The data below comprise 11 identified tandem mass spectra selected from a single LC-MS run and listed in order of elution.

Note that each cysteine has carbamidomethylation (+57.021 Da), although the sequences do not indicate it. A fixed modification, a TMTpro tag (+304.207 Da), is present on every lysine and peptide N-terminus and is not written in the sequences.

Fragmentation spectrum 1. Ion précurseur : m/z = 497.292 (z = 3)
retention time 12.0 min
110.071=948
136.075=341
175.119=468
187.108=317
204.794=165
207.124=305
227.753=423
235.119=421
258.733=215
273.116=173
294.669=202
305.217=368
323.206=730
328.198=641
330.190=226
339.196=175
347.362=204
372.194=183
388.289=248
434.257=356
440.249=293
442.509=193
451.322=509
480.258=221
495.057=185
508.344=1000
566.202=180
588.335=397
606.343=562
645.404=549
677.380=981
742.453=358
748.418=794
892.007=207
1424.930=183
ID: EATAAPHGK - high
Modified residues: only the fixed ones; Organism: Homo sapiens
Matched peaks:
110.071	imm(H)
207.124	internal PH-CO
235.119	internal PH
305.217	tag ion
323.206	y3++
434.257	b1+
451.322	y1+
508.344	y2+
588.335	b3-H2O+
606.343	b3+
645.404	y3+
677.380	b4+
742.453	y4+
748.418	b5+

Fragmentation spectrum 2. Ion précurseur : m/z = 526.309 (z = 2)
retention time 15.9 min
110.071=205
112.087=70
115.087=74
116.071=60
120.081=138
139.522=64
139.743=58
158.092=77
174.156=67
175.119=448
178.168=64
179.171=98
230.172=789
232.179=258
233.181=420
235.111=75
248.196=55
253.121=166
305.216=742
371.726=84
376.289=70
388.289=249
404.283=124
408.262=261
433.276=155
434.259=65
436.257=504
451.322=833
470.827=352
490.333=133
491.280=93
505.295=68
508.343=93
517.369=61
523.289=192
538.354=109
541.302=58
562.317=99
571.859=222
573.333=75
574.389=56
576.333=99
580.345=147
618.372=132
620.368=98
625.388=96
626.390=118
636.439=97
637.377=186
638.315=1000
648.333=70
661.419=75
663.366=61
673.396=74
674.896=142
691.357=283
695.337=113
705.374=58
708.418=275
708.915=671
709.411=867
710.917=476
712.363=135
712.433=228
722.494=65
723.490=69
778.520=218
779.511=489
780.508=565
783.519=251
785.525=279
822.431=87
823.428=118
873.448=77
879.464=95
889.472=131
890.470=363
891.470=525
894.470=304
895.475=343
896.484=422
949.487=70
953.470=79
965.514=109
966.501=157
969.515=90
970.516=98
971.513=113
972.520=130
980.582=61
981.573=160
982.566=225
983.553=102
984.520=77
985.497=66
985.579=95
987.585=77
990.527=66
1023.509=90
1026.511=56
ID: VLGSSER - fairly high
Modified residues: only the fixed ones; Organism: Homo sapiens
Matched peaks:
112.087	imm(R-NH3)
158.092	y1-NH3+
175.119	y1+
305.216	tag ion
376.289	a1+
404.283	b1+
517.369	b2+
574.389	b3+
648.333	y6+
661.419	b4+

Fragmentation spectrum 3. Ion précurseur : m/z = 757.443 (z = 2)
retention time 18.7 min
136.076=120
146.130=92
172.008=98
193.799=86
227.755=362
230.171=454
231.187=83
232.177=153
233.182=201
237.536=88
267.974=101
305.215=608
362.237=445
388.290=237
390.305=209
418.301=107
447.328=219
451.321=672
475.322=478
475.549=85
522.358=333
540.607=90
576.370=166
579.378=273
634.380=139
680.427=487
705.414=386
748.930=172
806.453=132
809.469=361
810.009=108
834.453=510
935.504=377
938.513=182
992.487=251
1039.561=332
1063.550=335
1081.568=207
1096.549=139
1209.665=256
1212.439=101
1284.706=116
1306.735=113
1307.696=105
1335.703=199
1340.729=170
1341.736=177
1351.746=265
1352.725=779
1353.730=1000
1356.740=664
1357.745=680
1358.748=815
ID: GITEETQK - high
Modified residues: only the fixed ones; Organism: Homo sapiens
Matched peaks:
305.215	tag ion
362.237	b1+
447.328	a2+
451.321	y1+
475.322	b2+
576.370	b3+
579.378	y2+
680.427	y3+
705.414	b4+
748.930	precursor-NH3++
809.469	y4+
834.453	b5+
935.504	b6+
938.513	y5+
1039.561	y6+
1063.550	b7+

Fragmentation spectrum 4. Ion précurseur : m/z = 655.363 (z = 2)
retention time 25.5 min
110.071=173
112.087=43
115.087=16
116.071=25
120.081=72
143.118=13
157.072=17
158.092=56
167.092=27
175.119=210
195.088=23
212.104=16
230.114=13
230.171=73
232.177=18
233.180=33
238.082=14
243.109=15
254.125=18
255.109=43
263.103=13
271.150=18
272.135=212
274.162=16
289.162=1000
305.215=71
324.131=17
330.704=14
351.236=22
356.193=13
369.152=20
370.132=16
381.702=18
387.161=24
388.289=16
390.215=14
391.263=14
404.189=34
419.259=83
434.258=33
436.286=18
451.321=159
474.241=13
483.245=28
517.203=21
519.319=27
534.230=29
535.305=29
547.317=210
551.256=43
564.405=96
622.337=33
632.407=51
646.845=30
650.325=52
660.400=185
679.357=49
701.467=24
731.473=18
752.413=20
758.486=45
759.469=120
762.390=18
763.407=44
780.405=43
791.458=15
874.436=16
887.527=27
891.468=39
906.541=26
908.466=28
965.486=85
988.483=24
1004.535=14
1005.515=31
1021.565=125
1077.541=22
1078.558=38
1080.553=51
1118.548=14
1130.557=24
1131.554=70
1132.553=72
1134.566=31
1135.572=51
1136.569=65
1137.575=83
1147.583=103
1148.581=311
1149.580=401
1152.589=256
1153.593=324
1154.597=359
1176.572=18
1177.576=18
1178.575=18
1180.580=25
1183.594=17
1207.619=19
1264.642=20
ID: NQIVFDNR - high
Modified residues: only the fixed ones; Organism: Homo sapiens
Matched peaks:
112.087	imm(R-NH3)
120.081	imm(F)
158.092	y1-NH3+
175.119	y1+
271.150	y2-H2O+
272.135	y2-NH3+
289.162	y2+
305.215	tag ion
387.161	y3-NH3+
391.263	a1+
404.189	y3+
419.259	b1+
519.319	a2+
534.230	y4-NH3+
547.317	b2+
551.256	y4+
632.407	a3+
646.845	precursor-NH3++
650.325	y5+
660.400	b3+
731.473	a4+
759.469	b4+
763.407	y6+
874.436	y7-NH3+
891.468	y7+
906.541	b5+
1004.535	b6-NH3+
1021.565	b6+

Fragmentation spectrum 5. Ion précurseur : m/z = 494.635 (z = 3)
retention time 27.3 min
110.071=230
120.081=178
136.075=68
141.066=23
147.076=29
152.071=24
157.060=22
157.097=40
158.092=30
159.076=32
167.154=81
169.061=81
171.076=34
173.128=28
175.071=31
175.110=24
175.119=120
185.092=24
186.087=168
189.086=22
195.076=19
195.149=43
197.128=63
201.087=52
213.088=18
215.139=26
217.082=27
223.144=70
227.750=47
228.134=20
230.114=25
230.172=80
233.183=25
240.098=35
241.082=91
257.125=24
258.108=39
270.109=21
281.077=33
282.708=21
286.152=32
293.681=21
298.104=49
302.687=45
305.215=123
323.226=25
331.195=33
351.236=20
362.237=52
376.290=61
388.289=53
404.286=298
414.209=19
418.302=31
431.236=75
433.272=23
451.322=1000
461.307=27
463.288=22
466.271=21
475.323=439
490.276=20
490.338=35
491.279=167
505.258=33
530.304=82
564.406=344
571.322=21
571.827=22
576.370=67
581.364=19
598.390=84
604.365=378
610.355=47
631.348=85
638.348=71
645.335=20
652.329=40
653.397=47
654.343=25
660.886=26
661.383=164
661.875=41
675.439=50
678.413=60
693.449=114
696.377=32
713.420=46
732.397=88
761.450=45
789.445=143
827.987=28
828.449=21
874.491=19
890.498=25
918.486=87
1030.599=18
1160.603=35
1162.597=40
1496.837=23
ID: VAEGQELK - high
Modified residues: only the fixed ones; Organism: Homo sapiens
Matched peaks:
158.092	internal GQ-CO
186.087	internal GQ
201.087	internal AE
230.114	internal QE-CO
240.098	internal QE-H2O
258.108	internal QE
282.708	y2++
305.215	tag ion
376.290	a1+
404.286	b1+
451.322	y1+
475.323	b2+
564.406	y2+
576.370	a3+
604.365	b3+
661.383	b4+
675.439	y3-H2O+
693.449	y3+
761.450	a5+
789.445	b5+
890.498	a6+
918.486	b6+

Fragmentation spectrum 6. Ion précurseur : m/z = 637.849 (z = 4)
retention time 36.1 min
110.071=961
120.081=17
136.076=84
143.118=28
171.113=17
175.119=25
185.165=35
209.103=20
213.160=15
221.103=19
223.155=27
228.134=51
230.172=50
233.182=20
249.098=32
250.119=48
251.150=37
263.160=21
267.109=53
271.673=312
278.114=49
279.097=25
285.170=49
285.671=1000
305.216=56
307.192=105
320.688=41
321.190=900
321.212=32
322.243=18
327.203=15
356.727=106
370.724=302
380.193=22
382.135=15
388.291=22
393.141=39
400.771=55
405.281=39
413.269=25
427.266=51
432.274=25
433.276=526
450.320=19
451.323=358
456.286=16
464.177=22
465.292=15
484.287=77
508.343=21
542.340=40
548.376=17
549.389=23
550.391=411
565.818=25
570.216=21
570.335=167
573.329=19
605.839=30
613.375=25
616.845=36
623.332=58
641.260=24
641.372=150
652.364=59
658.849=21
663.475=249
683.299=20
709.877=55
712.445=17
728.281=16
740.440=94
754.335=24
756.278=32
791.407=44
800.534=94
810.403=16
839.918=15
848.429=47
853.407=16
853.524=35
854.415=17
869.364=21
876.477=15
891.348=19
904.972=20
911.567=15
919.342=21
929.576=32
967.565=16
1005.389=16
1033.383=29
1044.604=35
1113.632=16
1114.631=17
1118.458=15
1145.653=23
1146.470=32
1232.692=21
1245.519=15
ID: QHAVINYDASTDEHLVK - high
Modified residues: only the fixed ones; Organism: Homo sapiens
Matched peaks:
110.071	imm(H)
136.076	imm(Y)
143.118	internal AV-CO
171.113	internal AV
185.165	internal VI-CO
209.103	internal HA
213.160	internal VI
223.155	internal HL-CO
228.134	internal IN
249.098	internal EH-H2O
250.119	internal NY-CO
251.150	internal HL
267.109	internal EH
278.114	internal NY
279.097	internal YD
285.671	b2++
305.216	tag ion
321.190	b3++
327.203	internal VIN
370.724	b4++
380.193	internal EHL
382.135	internal DEH
393.141	internal NYD
400.771	y4++
405.281	a1+
427.266	b5++
433.276	b1+
451.323	y1+
456.286	y5-H2O++
464.177	internal NYDA
465.292	y5++
484.287	b6++
542.340	a2+
550.391	y2+
565.818	b7++
570.335	b2+
573.329	y7++
613.375	a3+
616.845	y8++
623.332	b8++
641.372	b3+
652.364	y9++
658.849	b9++
663.475	y3+
709.877	y10++
712.445	a4+
740.440	b4+
791.407	y11++
800.534	y4+
810.403	b12++
839.918	y12-NH3++
848.429	y12++
853.524	b5+
904.972	y13++
911.567	y5-H2O+
929.576	y5+
967.565	b6+
1044.604	y6+
1145.653	y7+
1232.692	y8+

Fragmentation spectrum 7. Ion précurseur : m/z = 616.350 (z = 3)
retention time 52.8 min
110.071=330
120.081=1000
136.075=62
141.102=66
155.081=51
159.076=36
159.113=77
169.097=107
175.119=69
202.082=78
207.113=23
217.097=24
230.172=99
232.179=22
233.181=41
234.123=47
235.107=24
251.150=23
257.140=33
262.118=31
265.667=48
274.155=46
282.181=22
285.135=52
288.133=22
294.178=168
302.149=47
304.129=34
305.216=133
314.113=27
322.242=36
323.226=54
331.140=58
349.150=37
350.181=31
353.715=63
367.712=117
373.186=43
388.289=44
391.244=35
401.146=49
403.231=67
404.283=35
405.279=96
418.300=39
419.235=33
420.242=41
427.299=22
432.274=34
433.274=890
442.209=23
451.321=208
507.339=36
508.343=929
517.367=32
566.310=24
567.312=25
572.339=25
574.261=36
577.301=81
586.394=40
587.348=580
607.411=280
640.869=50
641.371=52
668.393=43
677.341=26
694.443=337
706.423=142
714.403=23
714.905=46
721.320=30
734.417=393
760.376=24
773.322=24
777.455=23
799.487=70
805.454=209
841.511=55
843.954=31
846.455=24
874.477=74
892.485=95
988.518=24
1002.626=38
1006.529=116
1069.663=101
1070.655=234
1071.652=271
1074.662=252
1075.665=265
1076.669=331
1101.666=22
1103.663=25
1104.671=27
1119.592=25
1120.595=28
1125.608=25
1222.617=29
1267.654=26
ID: QPGFASNFSVGK - high
Modified residues: only the fixed ones; Organism: Homo sapiens
Matched peaks:
120.081	imm(F)
155.081	internal PG
159.076	internal AS
202.082	internal SN
207.113	internal FS-CO
217.097	internal FS-H2O
234.123	internal NF-CO
235.107	internal FS
262.118	internal NF
302.149	internal PGF
305.216	tag ion
331.140	internal SNF-H2O
349.150	internal SNF
373.186	internal PGFA
405.279	a1+
433.274	b1+
451.321	y1+
508.343	y2+
574.261	internal PGFASN
587.348	b3+
607.411	y3+
694.443	y4+
706.423	a4+
734.417	b4+
777.455	a5+
805.454	b5+
841.511	y5+
874.477	b6-H2O+
892.485	b6+
988.518	b7-H2O+
1006.529	b7+
1222.617	b9-H2O+

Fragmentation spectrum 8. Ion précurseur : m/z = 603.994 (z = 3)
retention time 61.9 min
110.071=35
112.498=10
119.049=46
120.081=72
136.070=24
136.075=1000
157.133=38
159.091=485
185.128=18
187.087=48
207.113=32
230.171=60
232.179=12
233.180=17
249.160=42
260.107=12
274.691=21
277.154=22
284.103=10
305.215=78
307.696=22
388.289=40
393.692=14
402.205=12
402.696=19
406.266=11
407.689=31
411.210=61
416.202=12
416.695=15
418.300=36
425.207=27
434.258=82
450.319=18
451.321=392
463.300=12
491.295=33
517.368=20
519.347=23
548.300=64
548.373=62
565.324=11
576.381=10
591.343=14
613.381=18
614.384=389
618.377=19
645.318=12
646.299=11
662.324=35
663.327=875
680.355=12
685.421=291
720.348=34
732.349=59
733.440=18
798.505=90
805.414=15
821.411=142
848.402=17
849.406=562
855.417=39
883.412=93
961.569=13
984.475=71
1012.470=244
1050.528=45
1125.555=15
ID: ENDWYLAYK - high
Modified residues: only the fixed ones; Organism: Homo sapiens
Matched peaks:
136.075	imm(Y)
157.133	internal LA-CO
159.091	imm(W)
185.128	internal LA
249.160	internal YL-CO
277.154	internal YL
305.215	tag ion
307.696	y2++
406.266	a1+
434.258	b1+
451.321	y1+
548.300	b2+
614.384	y2+
645.318	b3-H2O+
646.299	b3-NH3+
663.327	b3+
680.355	y8-NH3++
685.421	y3+
798.505	y4+
821.411	a4+
849.406	b4+
961.569	y5+
984.475	a5+
1012.470	b5+
1125.555	b6+

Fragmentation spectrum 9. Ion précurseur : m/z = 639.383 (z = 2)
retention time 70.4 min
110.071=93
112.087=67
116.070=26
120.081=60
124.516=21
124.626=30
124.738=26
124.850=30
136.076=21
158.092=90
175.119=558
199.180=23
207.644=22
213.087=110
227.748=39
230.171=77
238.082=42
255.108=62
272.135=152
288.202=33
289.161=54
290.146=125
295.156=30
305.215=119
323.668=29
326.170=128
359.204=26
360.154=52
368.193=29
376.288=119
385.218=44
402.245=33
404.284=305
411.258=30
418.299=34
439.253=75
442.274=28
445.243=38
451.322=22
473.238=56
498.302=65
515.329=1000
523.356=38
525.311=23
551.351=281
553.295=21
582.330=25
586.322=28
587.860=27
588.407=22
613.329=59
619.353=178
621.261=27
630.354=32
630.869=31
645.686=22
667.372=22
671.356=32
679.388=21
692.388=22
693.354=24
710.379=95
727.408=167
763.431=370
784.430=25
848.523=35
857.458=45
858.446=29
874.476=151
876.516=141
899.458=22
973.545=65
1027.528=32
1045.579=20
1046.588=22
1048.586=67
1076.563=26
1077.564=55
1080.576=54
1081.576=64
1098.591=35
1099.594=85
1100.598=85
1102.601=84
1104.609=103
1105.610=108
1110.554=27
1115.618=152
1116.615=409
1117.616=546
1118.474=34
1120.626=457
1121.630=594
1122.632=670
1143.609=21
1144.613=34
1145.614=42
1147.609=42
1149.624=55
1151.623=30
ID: VFPDLLNR - high
Modified residues: only the fixed ones; Organism: Homo sapiens
Matched peaks:
112.087	imm(R-NH3)
120.081	imm(F)
158.092	y1-NH3+
175.119	y1+
272.135	y2-NH3+
289.161	y2+
305.215	tag ion
326.170	internal PDL
360.154	internal FPD
376.288	a1+
385.218	y3-NH3+
402.245	y3+
404.284	b1+
439.253	internal PDLL
473.238	internal FPDL
498.302	y4-NH3+
515.329	y4+
523.356	a2+
551.351	b2+
553.295	internal PDLLN
613.329	y5-NH3+
630.354	y5+
630.869	precursor-NH3++
710.379	y6-NH3+
727.408	y6+
763.431	b4+
848.523	a5+
857.458	y7-NH3+
874.476	y7+
876.516	b5+

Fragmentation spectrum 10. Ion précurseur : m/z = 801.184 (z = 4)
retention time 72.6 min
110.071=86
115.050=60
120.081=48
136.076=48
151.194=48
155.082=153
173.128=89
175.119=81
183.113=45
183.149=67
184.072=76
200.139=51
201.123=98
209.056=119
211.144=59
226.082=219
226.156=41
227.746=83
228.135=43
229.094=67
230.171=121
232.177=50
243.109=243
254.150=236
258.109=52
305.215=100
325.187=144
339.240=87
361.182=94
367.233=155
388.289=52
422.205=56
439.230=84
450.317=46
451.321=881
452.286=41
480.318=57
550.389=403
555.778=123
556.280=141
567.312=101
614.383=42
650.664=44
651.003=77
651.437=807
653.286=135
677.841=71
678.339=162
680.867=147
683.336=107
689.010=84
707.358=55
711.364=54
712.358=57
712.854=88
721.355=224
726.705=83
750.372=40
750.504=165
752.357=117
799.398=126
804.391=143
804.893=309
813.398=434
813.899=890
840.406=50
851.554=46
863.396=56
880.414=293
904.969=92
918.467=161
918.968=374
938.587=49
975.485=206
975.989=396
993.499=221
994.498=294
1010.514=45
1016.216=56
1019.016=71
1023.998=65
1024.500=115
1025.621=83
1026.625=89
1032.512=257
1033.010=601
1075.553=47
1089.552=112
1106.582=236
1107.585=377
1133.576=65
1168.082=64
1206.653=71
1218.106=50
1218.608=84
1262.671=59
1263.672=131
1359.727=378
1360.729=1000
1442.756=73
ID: FDGSENRPFSPSPLNNISSTVTVK - high
Modified residues: only the fixed ones; Organism: Homo sapiens
Matched peaks:
120.081	imm(F)
305.215	tag ion
325.187	internal PLN
439.230	internal PLNN
451.321	y1+
452.286	b1+
550.389	y2+
555.778	b7++
556.280	b7++ iso1
567.312	b2+
651.437	y3+
677.841	b9++
711.364	b4+
712.358	b10-H2O++
712.854	b10-H2O++ iso1
721.355	b10++
750.504	y4+
804.391	b12-H2O++
804.893	b12-NH3++
813.398	b12++
840.406	b5+
851.554	y5+
918.467	b14++
938.587	y6+
975.485	b15++
975.989	b15++ iso1
1023.998	b16-NH3++
1024.500	b16-NH3++ iso1
1025.621	y7+
1026.625	y7+ iso1
1032.512	b16++
1033.010	b16++ iso1
1218.106	b20-NH3++
1218.608	b20-NH3++ iso1

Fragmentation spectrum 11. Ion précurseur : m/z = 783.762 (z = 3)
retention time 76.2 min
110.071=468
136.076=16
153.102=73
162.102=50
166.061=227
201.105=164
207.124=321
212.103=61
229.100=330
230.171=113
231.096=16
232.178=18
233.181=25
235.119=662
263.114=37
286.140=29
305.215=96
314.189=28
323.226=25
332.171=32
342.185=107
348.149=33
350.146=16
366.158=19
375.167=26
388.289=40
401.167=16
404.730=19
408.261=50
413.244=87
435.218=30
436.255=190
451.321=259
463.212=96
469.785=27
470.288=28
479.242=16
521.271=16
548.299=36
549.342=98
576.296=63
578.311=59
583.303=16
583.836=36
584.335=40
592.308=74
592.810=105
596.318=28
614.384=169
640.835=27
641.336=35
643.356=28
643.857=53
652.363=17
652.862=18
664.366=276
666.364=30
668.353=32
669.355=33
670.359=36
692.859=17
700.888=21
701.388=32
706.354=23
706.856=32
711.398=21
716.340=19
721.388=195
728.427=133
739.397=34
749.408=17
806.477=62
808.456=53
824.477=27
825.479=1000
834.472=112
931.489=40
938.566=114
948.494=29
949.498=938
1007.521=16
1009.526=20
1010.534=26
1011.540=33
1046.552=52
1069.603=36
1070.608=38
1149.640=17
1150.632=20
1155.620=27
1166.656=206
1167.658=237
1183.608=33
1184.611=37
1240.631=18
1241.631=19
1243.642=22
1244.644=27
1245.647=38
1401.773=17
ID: MLDGLDPHPMLPNYK - high
Modified residues: only the fixed ones; Organism: Homo sapiens
Matched peaks:
110.071	imm(H)
136.076	imm(Y)
201.105	internal PM-CO
207.124	internal PH-CO
212.103	internal PN
229.100	internal PM
235.119	internal PH
286.140	internal LDG
305.215	tag ion
332.171	internal PHP
342.185	internal PML
350.146	internal DPH
366.158	internal HPM
375.167	internal PNY
401.167	internal DGLD
404.730	y4-NH3++
408.261	a1+
413.244	y4++
436.255	b1+
451.321	y1+
463.212	internal PHPM
469.785	y5++
470.288	y5++ iso1
479.242	internal HPML
549.342	b2+
576.296	internal PHPML
583.303	b8-H2O++
583.836	y7++
584.335	y7++ iso1
592.308	b8++
592.810	b8++ iso1
614.384	y2+
640.835	b9++
641.336	b9++ iso1
652.363	y8++
652.862	y8++ iso1
664.366	b3+
700.888	y9++
701.388	y9++ iso1
706.354	b10++
706.856	b10++ iso1
711.398	y3-NH3+
716.340	internal PMLPNY
721.388	b4+
728.427	y3+
806.477	a5+
808.456	y4-NH3+
825.479	y4+
834.472	b5+
931.489	b6-H2O+
938.566	y5+
949.498	b6+
1046.552	b7+
1069.603	y6+
1070.608	y6+ iso1
1149.640	y7-NH3+
1155.620	a8+
1166.656	y7+
1167.658	y7+ iso1
1183.608	b8+
1184.611	b8+ iso1

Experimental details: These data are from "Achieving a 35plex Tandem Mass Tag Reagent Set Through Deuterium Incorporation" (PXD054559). The analysed material came from Homo sapiens. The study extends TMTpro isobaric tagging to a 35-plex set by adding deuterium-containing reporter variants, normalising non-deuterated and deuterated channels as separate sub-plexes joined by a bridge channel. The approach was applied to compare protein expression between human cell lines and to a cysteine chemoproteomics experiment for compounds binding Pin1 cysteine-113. The sample: material: cells. Proteins were cut into peptides with trypsin. The method of fragmentation was HCD.